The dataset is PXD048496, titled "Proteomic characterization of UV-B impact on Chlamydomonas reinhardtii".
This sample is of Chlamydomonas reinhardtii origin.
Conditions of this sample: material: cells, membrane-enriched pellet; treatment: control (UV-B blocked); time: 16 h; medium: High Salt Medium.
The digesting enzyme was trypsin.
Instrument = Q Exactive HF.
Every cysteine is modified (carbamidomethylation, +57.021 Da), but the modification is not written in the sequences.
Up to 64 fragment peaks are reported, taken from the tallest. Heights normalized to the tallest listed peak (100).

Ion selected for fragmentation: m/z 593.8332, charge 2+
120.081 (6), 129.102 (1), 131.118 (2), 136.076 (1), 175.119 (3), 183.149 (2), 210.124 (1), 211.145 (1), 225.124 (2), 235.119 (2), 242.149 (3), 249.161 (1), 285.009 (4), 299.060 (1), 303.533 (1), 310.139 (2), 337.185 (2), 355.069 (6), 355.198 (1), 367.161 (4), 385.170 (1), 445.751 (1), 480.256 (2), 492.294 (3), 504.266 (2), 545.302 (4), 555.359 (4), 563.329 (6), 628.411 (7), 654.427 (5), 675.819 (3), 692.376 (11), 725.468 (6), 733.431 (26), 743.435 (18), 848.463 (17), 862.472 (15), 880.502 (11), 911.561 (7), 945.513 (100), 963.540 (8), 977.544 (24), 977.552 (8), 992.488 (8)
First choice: LQPDGLAAVFR
Confidence: 99%
Error: +1.0 ppm; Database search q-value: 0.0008; Source protein: Uncharacterized protein (CHLRE_01g012350v5, A0A2K3E5I9); Location: 1167-1177; Taxon: Chlamydomonas reinhardtii; Measured neutral mass: 1185.652 Da
Fragment annotation:
  120.081 imm F
  175.119 y1
  225.124 b2-NH3
  242.149 b2
  492.294 y4
  563.329 y5
  733.431 y7
  848.463 y8
  945.513 y9
Probable co-eluting peptide: YLSVAVPLAVR (2+, m/z 594.36): y5 555.359, y6 654.427, y7 725.468, y9 911.561